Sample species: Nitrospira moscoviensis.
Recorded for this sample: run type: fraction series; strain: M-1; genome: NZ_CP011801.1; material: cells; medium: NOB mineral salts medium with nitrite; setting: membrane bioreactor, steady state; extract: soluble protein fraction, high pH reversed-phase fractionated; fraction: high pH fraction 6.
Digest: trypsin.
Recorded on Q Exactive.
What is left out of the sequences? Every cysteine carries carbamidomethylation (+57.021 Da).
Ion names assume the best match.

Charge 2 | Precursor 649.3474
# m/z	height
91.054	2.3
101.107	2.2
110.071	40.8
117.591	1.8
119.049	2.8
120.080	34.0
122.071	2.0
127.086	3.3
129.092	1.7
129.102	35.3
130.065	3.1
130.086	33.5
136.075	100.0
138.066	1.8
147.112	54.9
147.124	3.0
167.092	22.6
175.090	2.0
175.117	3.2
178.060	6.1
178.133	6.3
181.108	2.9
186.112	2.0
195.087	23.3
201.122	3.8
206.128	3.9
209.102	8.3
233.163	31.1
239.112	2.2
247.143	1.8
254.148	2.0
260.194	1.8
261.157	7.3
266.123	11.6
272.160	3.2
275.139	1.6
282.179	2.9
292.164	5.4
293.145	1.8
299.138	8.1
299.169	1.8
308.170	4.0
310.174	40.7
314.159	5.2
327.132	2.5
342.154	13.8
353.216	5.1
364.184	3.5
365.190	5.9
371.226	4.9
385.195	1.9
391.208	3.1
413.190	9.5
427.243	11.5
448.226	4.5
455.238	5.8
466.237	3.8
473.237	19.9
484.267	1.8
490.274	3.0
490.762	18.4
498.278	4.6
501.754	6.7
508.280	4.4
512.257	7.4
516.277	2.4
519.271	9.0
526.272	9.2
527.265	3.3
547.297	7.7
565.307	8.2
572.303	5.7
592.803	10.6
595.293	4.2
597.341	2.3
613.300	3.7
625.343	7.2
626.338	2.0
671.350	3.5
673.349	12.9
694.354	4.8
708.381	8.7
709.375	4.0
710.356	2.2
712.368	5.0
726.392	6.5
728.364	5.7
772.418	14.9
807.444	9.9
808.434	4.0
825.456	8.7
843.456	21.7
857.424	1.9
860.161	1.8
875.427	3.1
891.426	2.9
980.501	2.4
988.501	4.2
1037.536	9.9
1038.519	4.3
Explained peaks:
  101.107 immonium K
  110.071 immonium H
  120.080 immonium F
  129.102 y1-H2O
  130.086 y1-NH3
  136.075 immonium Y
  147.112 y1
  167.092 internal GH-CO
  181.108 internal HA-CO
  195.087 internal GH
  201.122 internal VT
  209.102 internal HA
  233.163 a2
  254.148 internal AVT-H2O
  261.157 b2
  266.123 internal GHA
  272.160 internal AVT
  292.164 y2-H2O
  293.145 y2-NH3
  299.138 internal YY-CO
  308.170 internal HAV
  310.174 y2
  327.132 internal YY
  342.154 internal FGH
  364.184 internal TVY
  365.190 internal GHAV
  371.226 internal AVTV
  413.190 internal FGHA
  427.243 a4
  455.238 b4
  473.237 y3
  490.762 y8(2+)
  498.278 a5
  519.271 y9(2+)
  526.272 b5
  572.303 y4
  592.803 y10(2+)
  625.343 b6
  673.349 y5
  708.381 b7-H2O
  726.392 b7
  772.418 y6
  807.444 b8-H2O
  825.456 b8
  843.456 y7
  1037.536 y9
Candidate: IFGHAVTVYYK, 0.99
Calculated mass: 1296.6867 Da
Share of listed intensity explained: 79%
Protein match: Isocitrate dehydrogenase [NADP] (idh, A0A0K2G8E9)
Protein positions: 267-277
Precursor neutral mass: 1296.680 Da
Order not fixed by the main ion series: none